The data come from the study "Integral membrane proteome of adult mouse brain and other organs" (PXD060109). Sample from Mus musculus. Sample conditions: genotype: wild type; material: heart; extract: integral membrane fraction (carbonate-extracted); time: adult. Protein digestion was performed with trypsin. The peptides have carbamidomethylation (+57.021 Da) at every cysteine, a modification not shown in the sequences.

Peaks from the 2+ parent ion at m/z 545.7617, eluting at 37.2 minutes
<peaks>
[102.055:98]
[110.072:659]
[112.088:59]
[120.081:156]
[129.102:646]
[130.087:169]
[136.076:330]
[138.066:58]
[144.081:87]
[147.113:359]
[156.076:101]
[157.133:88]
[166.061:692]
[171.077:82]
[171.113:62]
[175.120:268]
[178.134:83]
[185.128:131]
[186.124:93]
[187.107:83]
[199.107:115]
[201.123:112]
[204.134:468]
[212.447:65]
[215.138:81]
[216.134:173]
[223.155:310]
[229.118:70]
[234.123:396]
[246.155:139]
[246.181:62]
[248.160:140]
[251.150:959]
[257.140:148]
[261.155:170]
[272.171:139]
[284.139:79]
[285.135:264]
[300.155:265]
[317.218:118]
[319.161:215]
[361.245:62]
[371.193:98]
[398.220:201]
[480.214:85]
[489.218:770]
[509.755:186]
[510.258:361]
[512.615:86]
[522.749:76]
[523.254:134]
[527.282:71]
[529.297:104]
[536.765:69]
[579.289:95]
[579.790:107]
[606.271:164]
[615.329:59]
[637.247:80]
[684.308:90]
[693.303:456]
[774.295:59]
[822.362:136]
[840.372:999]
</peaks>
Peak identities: y(1) = 147.11; y(2) = 204.13; y(3) = 319.16; y(6) = 606.27; y(7) = 693.30; y(8) = 840.37; y(9)^2+ = 489.22; b(2) = 251.15; b(3) = 398.22; y(1)-18 = 129.10; y(1)-17 = 130.09; y(2)-18 = 186.12; y(2)-17 = 187.11; y(8)-18 = 822.36; y(9)-18^2+ = 480.21; a(2) = 223.16; int(HF-28) = 257.14; int(HF) = 285.14; imm E = 102.06; imm H = 110.07; imm F = 120.08
Match: IHFSGTEDGK [high]
Matched intensity: 56%
Protein: Lipoprotein lipase (Lpl, P11152)
Protein positions: 347-356
Organism: Mus musculus
Observed mass: 1089.509 Da